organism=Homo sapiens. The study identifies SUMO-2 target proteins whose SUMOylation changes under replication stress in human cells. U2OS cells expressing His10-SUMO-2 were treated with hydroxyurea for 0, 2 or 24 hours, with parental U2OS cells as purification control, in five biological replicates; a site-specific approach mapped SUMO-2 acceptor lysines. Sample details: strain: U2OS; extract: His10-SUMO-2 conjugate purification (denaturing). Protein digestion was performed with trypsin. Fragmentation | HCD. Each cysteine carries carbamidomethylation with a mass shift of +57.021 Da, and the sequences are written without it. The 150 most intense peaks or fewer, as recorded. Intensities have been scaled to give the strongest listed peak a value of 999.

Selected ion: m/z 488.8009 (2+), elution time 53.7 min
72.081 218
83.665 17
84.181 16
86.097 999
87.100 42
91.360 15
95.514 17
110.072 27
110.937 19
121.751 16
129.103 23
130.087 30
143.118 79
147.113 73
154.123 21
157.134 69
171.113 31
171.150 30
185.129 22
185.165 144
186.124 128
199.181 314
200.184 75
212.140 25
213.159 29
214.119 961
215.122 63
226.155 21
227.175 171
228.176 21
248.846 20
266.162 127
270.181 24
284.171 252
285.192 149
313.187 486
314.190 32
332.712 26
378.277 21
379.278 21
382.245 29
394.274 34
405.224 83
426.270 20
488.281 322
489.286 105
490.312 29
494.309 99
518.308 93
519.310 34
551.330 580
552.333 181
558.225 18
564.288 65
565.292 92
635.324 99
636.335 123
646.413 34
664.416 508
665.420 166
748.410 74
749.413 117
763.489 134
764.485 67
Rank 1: [Carbamyl]-GLVLGPIHK, 99%
Modified residues: carbamylation on the N-terminus
Molecular formula: C45H77N13O11
Theoretical neutral mass: 975.5866 Da
Error: +0.7 ppm
Source protein: Amino acid transporter heavy chain SLC3A2 (SLC3A2, P08195)
Location: 258-266
Taxon: Homo sapiens
Precursor neutral mass: 975.587 Da
Order taken from the database: G1-L2, P6-I7
Fragment matches:
imm. L/I	86.10
b2	214.12
y5	551.33
y6	664.42
b3	313.19
y2	284.17
imm. V	72.08
y5 iso1	552.33
y6 iso1	665.42
a3	285.19
LV-CO internal	185.17
y7	763.49
a2	186.12
y2-H2O	266.16
y4	494.31
GPIH internal	405.22
LG-CO internal	143.12
y1	147.11
b2 iso1	215.12
imm. L/I iso1	87.10
b3 iso1	314.19
LG internal	171.11
y1-NH3	130.09
LV internal	213.16
y7++	382.25
imm. H	110.07
y6++	332.71
VLG internal	270.18
y1-H2O	129.10
b4	426.27